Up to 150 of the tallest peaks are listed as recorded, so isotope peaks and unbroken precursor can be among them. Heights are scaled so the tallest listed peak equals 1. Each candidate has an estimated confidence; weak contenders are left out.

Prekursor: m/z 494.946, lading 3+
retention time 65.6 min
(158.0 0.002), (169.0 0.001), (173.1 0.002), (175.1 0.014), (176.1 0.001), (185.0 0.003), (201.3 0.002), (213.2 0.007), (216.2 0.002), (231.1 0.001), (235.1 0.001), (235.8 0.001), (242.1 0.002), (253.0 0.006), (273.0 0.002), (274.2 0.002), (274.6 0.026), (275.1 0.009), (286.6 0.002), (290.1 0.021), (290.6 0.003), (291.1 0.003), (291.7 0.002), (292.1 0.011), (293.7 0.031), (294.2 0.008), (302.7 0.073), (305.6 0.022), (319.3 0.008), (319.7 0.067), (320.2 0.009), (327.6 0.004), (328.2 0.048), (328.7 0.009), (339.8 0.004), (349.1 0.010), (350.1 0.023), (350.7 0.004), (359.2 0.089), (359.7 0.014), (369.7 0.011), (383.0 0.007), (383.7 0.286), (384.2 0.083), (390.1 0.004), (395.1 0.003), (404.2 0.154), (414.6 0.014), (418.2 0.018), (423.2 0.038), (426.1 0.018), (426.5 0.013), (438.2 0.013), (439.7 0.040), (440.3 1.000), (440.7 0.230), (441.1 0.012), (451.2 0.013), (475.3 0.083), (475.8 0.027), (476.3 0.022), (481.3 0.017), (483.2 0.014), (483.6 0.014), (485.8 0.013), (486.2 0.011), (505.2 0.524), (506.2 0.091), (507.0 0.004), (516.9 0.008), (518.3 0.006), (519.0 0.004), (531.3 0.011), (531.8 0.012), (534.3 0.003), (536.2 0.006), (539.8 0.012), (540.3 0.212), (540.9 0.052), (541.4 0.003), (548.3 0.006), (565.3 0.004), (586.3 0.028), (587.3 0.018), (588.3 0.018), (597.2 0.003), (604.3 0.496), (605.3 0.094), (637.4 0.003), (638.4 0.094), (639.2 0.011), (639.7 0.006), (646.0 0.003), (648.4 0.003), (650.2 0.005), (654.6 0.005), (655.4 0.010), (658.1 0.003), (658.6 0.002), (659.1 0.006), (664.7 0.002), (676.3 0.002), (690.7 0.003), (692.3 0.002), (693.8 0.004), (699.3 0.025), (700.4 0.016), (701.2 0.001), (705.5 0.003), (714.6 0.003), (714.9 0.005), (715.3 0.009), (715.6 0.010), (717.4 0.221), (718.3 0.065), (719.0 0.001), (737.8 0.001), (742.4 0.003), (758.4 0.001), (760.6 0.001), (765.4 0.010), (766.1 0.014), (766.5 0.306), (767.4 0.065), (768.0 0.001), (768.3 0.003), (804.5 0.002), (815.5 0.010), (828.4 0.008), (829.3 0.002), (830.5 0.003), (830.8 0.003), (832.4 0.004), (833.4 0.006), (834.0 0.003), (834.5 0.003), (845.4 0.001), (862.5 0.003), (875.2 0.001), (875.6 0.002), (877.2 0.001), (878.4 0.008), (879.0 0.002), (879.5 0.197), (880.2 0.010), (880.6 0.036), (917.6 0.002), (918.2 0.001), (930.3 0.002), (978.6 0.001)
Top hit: (tmtpro)-LGYQIVTNDR
Probability: 0.99
Calculated mass: 1481.8163 Da
Share of listed intensity explained: 77%
Backbone bonds with an ion: 7 of 9
Species: Streptomyces formicae
Measured neutral mass: 1481.816 Da
Order not fixed by the main ion series: L1-G2, D9-R10
Annotation: b5++ at 440.3, y4+ at 505.2, y5+ at 604.3, b4+ at 766.5, b4++ at 383.7, y6+ at 717.4, b7++ at 540.3, b5+ at 879.5, y3+ at 404.2, b3+ at 638.4, y5+ iso1 at 605.3, y4+ iso1 at 506.2, y6++ at 359.2, b2+ at 475.3, y5++ at 302.7, b3++ at 319.7, b4+ iso1 at 767.4, y6+ iso1 at 718.3, y7++ at 423.2, y5-H2O++ at 293.7, y5-H2O+ at 586.3, y6-H2O+ at 699.3, y6-H2O++ at 350.1, y2+ at 290.1, b3+ iso1 at 639.2

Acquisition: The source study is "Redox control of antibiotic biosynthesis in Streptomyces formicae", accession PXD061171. Sample origin: Streptomyces formicae. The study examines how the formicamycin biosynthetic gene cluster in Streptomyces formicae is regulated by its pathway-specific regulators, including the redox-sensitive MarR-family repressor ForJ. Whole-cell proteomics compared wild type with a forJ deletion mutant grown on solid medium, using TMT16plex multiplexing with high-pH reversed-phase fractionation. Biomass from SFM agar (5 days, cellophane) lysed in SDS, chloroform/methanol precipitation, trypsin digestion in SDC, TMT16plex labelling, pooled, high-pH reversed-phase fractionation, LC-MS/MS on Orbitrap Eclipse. Recorded for this sample: material: whole-cell biomass; medium: SFM agar; time: 5 days growth. enzyme=trypsin. Setup: Orbitrap Eclipse, CID. The fragment scans are low resolution (about ±0.5 m/z).